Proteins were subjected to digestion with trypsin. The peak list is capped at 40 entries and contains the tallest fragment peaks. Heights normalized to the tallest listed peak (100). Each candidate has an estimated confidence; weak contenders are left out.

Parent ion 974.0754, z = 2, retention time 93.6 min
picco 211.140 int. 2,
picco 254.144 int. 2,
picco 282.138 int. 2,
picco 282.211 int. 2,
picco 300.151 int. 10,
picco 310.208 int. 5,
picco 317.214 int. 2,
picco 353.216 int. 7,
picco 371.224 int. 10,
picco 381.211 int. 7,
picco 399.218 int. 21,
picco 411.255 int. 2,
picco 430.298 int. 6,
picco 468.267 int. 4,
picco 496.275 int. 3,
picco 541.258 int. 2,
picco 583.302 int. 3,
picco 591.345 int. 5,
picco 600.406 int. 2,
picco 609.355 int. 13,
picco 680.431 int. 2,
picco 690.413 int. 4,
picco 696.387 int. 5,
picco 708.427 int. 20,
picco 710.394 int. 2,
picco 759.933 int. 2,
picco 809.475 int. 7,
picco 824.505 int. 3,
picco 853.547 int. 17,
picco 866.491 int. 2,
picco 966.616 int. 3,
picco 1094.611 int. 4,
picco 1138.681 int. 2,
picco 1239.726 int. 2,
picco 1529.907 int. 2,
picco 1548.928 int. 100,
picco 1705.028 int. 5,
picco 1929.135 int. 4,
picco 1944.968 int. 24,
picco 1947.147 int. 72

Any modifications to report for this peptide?
None.

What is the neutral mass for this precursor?
Computed: 1946.136 Da. Method: (m/z − 1.00728) × 2.

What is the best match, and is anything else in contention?
ELGVPLVTGDIPGVAVILGK [0.99]

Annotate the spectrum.
b3+: 300.151
y3+: 317.214
b4-H2O+: 381.211
b4+: 399.218
y4+: 430.298
b5+: 496.275
PLVTGD internal: 583.302
b6-H2O+: 591.345
y6+: 600.406
b6+: 609.355
a7+: 680.431
b7-H2O+: 690.413
b7+: 708.427
b8+: 809.475
y17++: 824.505
y9+: 853.547
b9+: 866.491
y10+: 966.616
b11+: 1094.611
y12+: 1138.681
y13+: 1239.726
y16+: 1548.928
y18+: 1705.028
prec+: 1947.147

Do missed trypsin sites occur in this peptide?
Missed sites: 0.